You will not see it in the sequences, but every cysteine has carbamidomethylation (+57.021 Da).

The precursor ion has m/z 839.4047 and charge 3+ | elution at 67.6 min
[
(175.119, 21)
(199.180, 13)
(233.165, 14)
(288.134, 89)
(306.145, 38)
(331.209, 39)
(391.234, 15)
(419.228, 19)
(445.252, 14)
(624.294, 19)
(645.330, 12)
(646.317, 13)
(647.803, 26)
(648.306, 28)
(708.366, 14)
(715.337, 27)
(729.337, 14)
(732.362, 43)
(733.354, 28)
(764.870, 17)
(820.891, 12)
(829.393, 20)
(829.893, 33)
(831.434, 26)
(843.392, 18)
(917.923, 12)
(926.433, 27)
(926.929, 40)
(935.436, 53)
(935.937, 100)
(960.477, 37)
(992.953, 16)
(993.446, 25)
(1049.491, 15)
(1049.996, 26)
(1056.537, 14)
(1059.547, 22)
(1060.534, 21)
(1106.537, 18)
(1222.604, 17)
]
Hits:
  GTFIIDPDGVIQYVEVSAENVGR plus a calcium ion in place of two protons (+37.947 Da), site not determined (90%)
Protein's organism: Acetivibrio thermocellus
Peak identities:
175.119 y(1)
288.134 b(3)-H2O
306.145 b(3)
331.209 y(3)
391.234 a(4)
419.228 b(4)
445.252 y(4)
645.330 y(6)
715.337 y(7)-NH3
732.362 y(7)
831.434 y(8)
926.433 y(17)-H2O^2+
926.929 y(17)-NH3^2+
935.436 y(17)^2+
935.937 y(17)^2+ M+1
960.477 y(9)
992.953 y(18)^2+
993.446 y(18)^2+ M+1
1049.491 y(19)^2+
1049.996 y(19)^2+ M+1
1059.547 y(10)
1222.604 y(11)

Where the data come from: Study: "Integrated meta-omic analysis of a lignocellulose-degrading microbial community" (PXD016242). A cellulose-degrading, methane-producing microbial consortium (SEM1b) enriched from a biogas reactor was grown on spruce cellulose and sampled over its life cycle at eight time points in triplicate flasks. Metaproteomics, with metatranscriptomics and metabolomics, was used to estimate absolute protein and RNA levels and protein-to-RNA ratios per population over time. Sample details: organism: SEM1b microbial consortium (Ruminiclostridium thermocellum, Coprothermobacter proteolyticus, Methanothermobacter thermautotrophicus and others); material: cells from culture; medium: spruce cellulose medium; time: 13 h. The protease used was trypsin. MS/MS on Q Exactive, fragmentation by HCD.